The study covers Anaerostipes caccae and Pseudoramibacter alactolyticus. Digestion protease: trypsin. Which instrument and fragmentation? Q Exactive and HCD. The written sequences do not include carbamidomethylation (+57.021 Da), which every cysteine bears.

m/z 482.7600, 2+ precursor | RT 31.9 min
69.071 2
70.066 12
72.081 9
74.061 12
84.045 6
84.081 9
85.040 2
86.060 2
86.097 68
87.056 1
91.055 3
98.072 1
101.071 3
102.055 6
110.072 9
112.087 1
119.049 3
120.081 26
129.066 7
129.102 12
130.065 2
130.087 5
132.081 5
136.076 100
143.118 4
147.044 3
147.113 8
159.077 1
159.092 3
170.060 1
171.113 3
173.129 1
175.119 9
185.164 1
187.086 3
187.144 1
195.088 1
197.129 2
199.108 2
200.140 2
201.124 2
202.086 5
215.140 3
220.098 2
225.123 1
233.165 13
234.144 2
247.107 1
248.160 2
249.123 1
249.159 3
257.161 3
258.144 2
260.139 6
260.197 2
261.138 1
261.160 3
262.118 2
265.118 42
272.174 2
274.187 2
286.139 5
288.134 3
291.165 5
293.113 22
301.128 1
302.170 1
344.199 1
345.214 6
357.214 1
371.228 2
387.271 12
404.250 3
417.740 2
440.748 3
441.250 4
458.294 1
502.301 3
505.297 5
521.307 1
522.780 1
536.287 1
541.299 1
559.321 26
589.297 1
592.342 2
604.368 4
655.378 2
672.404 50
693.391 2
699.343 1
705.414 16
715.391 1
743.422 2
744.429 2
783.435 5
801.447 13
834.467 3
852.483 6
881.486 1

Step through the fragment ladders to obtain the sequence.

The 2+ precursor at m/z 482.7600 corresponds to a neutral mass of 963.505 Da.

Series: y; read from: C-terminus; start: water plus a proton (19.018):
y1 175.119: +156.101 = R
y2 274.187: +99.068 = V
y3 387.271: +113.084 = L/I
y4 502.301: +115.030 = D
y5 559.321: +57.020 = G
y6 672.404: +113.083 = L/I
y7 801.447: +129.043 = E
From the final y ion to the whole peptide (MH+): 163.07 = Y

For the matched peptide, YELGDIVR, the calculated mass is 963.503 Da. The ladders do not distinguish L from I.

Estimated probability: 99%
Marked peaks: 72.081 immonium V, 84.045 immonium E-H2O, 86.097 immonium L/I, 102.055 immonium E, 112.087 immonium R-NH3, 136.076 immonium Y, 143.118 internal LG-CO, 171.113 internal LG, 175.119 y1, 257.161 y2-NH3, 265.118 a2, 274.187 y2, 286.139 internal LGD, 293.113 b2, 387.271 y3, 502.301 y4, 559.321 y5, 655.378 y6-NH3, 672.404 y6, 783.435 y7-H2O, 801.447 y7
Apparently also in the isolation window: IFTVTLGSK (2+), giving 147.113 y1, 234.144 y2, 261.160 b2, 291.165 y3, 404.250 y4, 505.297 y5, 604.368 y6, 705.414 y7, 852.483 y8